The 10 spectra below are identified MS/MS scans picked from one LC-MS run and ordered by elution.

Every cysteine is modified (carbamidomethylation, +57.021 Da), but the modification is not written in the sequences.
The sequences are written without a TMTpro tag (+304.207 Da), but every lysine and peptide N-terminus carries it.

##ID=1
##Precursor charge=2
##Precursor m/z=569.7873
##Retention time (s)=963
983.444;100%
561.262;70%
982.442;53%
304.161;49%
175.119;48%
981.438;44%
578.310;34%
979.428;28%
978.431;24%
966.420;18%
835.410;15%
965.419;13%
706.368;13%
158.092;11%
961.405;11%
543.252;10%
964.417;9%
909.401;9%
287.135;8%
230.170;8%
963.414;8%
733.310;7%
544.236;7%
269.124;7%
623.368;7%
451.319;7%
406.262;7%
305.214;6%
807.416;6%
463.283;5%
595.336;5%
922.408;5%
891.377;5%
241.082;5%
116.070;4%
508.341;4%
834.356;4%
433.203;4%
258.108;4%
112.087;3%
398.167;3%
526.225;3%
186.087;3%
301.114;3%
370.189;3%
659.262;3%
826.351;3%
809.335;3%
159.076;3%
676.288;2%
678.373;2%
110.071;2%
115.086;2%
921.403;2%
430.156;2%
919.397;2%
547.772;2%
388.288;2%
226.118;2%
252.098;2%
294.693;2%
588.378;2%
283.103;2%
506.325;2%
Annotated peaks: y1 +R (175.119), y2 +E (304.161), y3 +E (433.203), y4 +Q (561.262), y5 +D (676.288), y6 +G (733.310), b1 +T (406.262), b2 +G (463.283), b3 +D (578.310), b4 +Q (706.368), b5 +E (835.410), y1-NH3 (158.092), y2-NH3 (287.135), y4-H2O (543.252), y4-NH3 (544.236), y5-NH3 (659.262), a4 (678.373), a5 (807.416), int. GDQ (301.114), int. GDQE (430.156), immonium R-NH3 (112.087), intact tag (305.214)
Peptide: TGDQEER
Assignment confidence: 99%
Could also be: none in contention
Mods: only the fixed ones
Mass error: +1.2 ppm
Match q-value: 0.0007
Stretches of unproven order: none

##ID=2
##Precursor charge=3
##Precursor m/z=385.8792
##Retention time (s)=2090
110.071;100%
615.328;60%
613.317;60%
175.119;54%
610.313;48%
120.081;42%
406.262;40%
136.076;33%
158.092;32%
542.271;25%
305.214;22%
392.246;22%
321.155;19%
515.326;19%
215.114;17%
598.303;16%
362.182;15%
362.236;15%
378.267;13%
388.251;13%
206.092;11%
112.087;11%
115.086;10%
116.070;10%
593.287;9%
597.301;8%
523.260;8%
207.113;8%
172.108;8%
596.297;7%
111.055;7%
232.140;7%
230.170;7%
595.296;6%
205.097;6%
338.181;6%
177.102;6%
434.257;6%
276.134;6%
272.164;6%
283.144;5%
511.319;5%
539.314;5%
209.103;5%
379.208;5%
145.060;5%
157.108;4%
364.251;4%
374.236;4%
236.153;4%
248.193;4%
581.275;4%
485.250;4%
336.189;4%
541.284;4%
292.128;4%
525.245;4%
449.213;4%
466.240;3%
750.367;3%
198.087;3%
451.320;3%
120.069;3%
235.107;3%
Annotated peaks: y1 +R (175.119), y2 +Y (338.181), y3 +F (485.250), y4 +G (542.271), y6 +HA (750.367), b1 +T (406.262), b2(2+) +H (272.164), b4(2+) +AG (336.189), y1-H2O (157.108), y1-NH3 (158.092), y2-NH3 (321.155), y4-NH3 (525.245), a1 (378.267), a2 (515.326), int. GF-CO (177.102), int. GF (205.097), int. HA (209.103), int. AGF (276.134), immonium H (110.071), immonium R-NH3 (112.087), immonium F (120.081), immonium Y (136.076), intact tag (305.214)
Peptide: THAGFYR
Assignment confidence: 99%
Could also be: none in contention
Mods: only the fixed ones
Mass error: +0.0 ppm
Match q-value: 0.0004
Stretches of unproven order: none

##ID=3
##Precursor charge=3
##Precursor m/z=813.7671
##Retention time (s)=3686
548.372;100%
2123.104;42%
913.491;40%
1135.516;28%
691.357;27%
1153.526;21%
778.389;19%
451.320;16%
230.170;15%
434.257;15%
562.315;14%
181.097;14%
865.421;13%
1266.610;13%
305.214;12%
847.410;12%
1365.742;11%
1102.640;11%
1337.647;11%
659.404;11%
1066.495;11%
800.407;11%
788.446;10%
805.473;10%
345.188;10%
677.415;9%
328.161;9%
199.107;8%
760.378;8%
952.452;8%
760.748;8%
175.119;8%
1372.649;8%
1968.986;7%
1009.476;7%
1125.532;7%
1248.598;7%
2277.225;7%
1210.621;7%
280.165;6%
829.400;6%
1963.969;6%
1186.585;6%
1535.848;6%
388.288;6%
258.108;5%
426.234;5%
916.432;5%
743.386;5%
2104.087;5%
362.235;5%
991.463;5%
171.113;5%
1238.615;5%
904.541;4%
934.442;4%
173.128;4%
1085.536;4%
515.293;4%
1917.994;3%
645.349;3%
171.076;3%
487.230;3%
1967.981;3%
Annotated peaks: y1 +K (451.320), y2 +P (548.372), y3 +E (677.415), y4 +Q (805.473), y5 +V (904.541), y7 +PT (1102.640), b1 +E (434.257), b2 +Q (562.315), b3 +E (691.357), b4 +S (778.389), b5 +S (865.421), b6 +S (952.452), b7 +G (1009.476), b8 +G (1066.495), b9 +S (1153.526), b10 +L (1266.610), b11 +A (1337.647), y3-H2O (659.404), y4-NH3 (788.446), b4-H2O (760.378), b5-H2O (847.410), b6-H2O (934.442), b7-H2O (991.463), b9-H2O (1135.516), b10-H2O (1248.598), a9 (1125.532), a10 (1238.615), int. PT-CO (171.113), int. PT-H2O (181.097), int. PT (199.107), int. QE (258.108), int. PTVQ (426.234), intact tag (305.214)
Peptide: EQESSSGGSLAPTVQEPK
Assignment confidence: 99%
Could also be: none in contention
Mods: only the fixed ones
Mass error: +0.4 ppm
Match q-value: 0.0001
Stretches of unproven order: P12-T13

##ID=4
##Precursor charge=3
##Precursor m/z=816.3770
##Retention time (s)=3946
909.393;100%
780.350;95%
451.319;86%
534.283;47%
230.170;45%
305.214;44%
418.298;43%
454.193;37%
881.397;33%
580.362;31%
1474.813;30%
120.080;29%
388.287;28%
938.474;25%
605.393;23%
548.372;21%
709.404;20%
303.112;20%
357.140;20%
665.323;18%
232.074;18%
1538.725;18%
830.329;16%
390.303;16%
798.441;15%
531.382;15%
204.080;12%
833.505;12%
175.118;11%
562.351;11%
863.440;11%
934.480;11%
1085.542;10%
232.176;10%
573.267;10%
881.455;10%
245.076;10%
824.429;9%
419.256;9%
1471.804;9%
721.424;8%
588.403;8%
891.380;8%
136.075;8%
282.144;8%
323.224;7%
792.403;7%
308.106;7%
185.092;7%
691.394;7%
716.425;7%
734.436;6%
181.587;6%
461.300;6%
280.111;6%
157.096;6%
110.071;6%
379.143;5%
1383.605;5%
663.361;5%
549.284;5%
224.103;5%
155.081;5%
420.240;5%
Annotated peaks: y1 +K (451.319), y2 +E (580.362), y3 +E (709.404), y4 +D (824.429), y5 +G (881.455), y6 +G (938.474), y7 +F (1085.542), y12 (1538.725), b1 +N (419.256), b2 +D (534.283), b3 +M (665.323), b4 +D (780.350), b5 +E (909.393), y2-H2O (562.351), y3-H2O (691.394), y5-H2O (863.440), b5-H2O (891.380), a5 (881.397), int. PS-CO (157.096), int. PS (185.092), int. DE (245.076), int. PPS (282.144), int. PSGD (357.140), int. PPSGD (454.193), immonium F (120.080), intact tag (305.214)
Peptide: NDMDEPPSGDFGGDEEK
Assignment confidence: 99%
Could also be: none in contention
Mods: only the fixed ones
Mass error: +0.0 ppm
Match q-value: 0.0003
Stretches of unproven order: P6-D10

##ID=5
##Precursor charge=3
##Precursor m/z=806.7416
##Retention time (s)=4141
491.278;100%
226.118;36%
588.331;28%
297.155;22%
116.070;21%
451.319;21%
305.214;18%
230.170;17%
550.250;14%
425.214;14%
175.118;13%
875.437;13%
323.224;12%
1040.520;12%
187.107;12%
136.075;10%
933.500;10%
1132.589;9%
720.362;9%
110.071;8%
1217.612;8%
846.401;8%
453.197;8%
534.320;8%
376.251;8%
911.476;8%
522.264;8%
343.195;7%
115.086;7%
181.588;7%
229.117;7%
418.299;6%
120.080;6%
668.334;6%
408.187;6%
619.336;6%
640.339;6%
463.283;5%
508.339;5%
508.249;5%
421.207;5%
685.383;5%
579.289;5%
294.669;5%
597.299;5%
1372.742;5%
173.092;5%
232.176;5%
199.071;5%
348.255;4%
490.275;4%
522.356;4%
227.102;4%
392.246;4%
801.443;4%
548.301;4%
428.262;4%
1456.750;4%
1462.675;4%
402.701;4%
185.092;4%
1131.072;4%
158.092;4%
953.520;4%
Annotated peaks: y1 +P (116.070), y2 +A (187.107), b1 +A (376.251), b2 +D (491.278), b3 +P (588.331), b4 +P (685.383), b6 +PE (911.476), b7 +E (1040.520), a1 (348.255), a2 (463.283), int. PQA (297.155), int. TAAV (343.195), int. PPPE (421.207), int. QAPQ (425.214), int. PPEE (453.197), int. PQAPQ (522.264), int. PPPEE (550.250), int. PQAQTA (597.299), intact tag (305.214)
Peptide: ADPPPEEPQAPQAQTAAVEAP
Assignment confidence: 90%
Could also be: none in contention
Mods: only the fixed ones
Mass error: -0.2 ppm
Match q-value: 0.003
Stretches of unproven order: P5-E6, P8-E19

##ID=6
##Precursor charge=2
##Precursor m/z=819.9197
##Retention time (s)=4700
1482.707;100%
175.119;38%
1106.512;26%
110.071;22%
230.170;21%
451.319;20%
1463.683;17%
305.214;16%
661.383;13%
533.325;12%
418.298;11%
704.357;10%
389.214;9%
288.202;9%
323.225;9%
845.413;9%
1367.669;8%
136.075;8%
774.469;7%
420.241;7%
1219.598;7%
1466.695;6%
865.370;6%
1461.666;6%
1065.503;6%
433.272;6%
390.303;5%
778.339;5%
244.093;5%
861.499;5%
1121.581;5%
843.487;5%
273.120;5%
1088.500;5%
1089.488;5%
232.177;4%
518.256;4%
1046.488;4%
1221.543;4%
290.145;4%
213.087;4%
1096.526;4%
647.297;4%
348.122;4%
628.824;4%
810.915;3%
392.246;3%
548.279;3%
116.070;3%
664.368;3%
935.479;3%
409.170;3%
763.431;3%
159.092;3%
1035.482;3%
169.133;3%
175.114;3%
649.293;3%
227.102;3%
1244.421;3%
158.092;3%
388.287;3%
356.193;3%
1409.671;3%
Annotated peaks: y1 +R (175.119), y2 +D (290.145), y3 +V (389.214), y4 +E (518.256), y5 +E (647.297), y6 +M (778.339), y7 +S (865.370), y9 +QI (1106.512), y10 +D (1221.543), b1 +I (418.298), b2 +D (533.325), b3 +Q (661.383), b4 +I (774.469), b5 +S (861.499), b7 +ME (1121.581), y1-NH3 (158.092), y2-NH3 (273.120), y9-H2O (1088.500), y9-NH3 (1089.488), b5-H2O (843.487), a1 (390.303), precursor-H2O(2+) (810.915), int. SME (348.122), intact tag (305.214)
Peptide: IDQISMEEVDR
Assignment confidence: 99%
Could also be: none in contention
Mods: only the fixed ones
Mass error: -0.4 ppm
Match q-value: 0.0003
Stretches of unproven order: none

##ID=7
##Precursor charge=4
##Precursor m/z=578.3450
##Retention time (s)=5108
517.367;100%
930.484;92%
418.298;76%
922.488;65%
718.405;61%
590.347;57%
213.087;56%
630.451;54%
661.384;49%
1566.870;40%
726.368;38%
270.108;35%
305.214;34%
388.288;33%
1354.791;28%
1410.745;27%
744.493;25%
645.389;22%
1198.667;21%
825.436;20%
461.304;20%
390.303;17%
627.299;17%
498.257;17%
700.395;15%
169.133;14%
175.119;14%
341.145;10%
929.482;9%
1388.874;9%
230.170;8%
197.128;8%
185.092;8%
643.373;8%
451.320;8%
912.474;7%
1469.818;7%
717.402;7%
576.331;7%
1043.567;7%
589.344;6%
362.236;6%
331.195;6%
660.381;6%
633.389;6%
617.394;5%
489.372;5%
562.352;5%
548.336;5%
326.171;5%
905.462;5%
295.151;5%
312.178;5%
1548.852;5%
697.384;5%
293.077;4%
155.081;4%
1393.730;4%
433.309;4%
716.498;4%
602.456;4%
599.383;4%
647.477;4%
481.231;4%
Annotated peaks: y1 +R (175.119), y2 +H (312.178), y3 +W (498.257), y4 +E (627.299), y5 +V (726.368), y6 +V (825.436), y7 +P (922.488), y8 +K (1354.791), y9 +D (1469.818), y10 +P (1566.870), b1 +I (418.298), b2 +V (517.367), b3 +L (630.451), b4 +N (744.493), b7 +PDK (1388.874), y2-NH3 (295.151), y3-NH3 (481.231), y7-NH3 (905.462), y10-H2O (1548.852), a1 (390.303), a2 (489.372), a3 (602.456), a4 (716.498), int. PV-CO (169.133), int. PD-CO (185.092), int. PV (197.128), int. PD (213.087), int. DK (548.336), int. PDK (645.389), intact tag (305.214)
Peptide: IVLNPDKPVVEWHR
Assignment confidence: 99%
Could also be: none in contention
Mods: only the fixed ones
Mass error: +0.2 ppm
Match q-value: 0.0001
Stretches of unproven order: none

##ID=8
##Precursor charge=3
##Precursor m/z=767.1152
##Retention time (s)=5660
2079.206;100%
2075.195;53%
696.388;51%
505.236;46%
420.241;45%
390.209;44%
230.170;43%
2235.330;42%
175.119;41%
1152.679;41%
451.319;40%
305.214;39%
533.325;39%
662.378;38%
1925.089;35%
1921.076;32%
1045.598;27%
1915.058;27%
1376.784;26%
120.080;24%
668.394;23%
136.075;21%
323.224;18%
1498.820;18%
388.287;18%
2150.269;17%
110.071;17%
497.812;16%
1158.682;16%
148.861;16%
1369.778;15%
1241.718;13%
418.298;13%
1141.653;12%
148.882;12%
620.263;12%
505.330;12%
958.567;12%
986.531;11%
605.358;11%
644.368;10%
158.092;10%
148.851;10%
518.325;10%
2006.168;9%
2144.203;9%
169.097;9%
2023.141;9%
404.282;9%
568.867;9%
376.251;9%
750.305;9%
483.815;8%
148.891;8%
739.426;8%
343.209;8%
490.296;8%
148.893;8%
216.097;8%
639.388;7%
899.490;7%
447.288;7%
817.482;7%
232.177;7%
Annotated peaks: y1 +R (175.119), y4 +LTT (490.296), y8 (958.567), y9 +S (1045.598), y10 +I (1158.682), b3(2+) +KEQ (497.812), b4 +M[+15.9949] (1141.653), y1-NH3 (158.092), y11-CH4SO (1241.718), y12-CH4SO (1369.778), y13-CH4SO (1498.820), b6-H2O(2+) (662.378), b12-H2O (2006.168), intact tag (305.214)
Peptide: KEQM[+15.9949]ISLQNLLTTR
Assignment confidence: 90%
Could also be: none in contention
Mods: oxidation on M4
Mass error: +0.5 ppm
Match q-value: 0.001
Stretches of unproven order: K1-Q3, L7-L10, L11-T13

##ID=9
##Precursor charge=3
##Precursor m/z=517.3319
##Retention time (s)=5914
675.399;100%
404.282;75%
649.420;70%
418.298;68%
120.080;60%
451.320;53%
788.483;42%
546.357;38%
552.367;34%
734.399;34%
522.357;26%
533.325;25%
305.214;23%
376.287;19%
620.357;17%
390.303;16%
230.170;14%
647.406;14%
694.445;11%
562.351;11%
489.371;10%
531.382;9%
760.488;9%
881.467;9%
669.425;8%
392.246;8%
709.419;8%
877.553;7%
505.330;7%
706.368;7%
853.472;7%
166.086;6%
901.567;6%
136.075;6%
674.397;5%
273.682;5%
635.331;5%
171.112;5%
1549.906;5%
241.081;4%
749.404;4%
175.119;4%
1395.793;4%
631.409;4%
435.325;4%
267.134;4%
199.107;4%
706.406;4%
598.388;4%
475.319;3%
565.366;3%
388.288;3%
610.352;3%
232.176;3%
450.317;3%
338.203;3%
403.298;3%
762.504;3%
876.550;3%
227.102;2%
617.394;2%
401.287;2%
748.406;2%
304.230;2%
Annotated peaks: y1 +K (451.320), y2 +T (552.367), y3 +P (649.420), y4 +L (762.504), b1 +L (418.298), b2 +Q (546.357), b3 +E (675.399), b4 +L (788.483), b5 +L (901.567), y3-H2O (631.409), a1 (390.303), a3 (647.406), a4 (760.488), int. PT-CO (171.112), int. PT (199.107), intact tag (305.214)
Peptide: LQELLPTK
Assignment confidence: 99%
Could also be: none in contention
Mods: only the fixed ones
Mass error: +0.2 ppm
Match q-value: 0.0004
Stretches of unproven order: none

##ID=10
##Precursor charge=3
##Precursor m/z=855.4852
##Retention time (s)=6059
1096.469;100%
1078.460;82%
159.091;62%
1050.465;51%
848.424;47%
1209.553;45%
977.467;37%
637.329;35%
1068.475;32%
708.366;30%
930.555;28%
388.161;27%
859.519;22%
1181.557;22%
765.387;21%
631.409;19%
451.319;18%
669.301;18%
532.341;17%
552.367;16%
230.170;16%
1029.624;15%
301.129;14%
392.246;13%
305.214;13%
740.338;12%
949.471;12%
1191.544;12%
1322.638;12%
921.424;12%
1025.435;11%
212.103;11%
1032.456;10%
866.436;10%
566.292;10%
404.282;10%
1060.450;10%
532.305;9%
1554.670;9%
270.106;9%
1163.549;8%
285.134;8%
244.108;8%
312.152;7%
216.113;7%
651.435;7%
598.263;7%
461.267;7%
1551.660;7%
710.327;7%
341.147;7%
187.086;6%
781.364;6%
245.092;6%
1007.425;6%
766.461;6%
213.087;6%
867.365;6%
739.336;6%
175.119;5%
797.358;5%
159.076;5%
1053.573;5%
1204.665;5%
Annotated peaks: y1 +K (451.319), y2 +T (552.367), y3 +V (651.435), y4 +D (766.461), y7 +TDA (1053.573), b1 +V (404.282), b2 +Q (532.341), b3 +V (631.409), b5 +LD (859.519), b6 +A (930.555), b7 +V (1029.624), intact tag (305.214)
Peptide: VQVLDAVPTNGLTDADVTK
Assignment confidence: 90%
Could also be: none in contention
Mods: only the fixed ones
Mass error: -0.6 ppm
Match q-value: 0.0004
Stretches of unproven order: L4-D5, P8-L12, T13-A15

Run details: The material is from Mus musculus. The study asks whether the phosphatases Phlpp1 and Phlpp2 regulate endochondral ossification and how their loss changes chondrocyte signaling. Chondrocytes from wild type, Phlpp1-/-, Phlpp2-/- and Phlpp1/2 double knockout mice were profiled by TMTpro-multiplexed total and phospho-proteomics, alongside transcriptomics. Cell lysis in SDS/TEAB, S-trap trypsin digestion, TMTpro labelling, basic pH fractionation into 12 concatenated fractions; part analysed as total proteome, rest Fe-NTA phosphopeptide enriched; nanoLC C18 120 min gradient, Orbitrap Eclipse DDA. Recorded for this sample: material: chondrocytes; extract: total protein (unenriched); fraction: 04. Proteolysis was carried out with trypsin.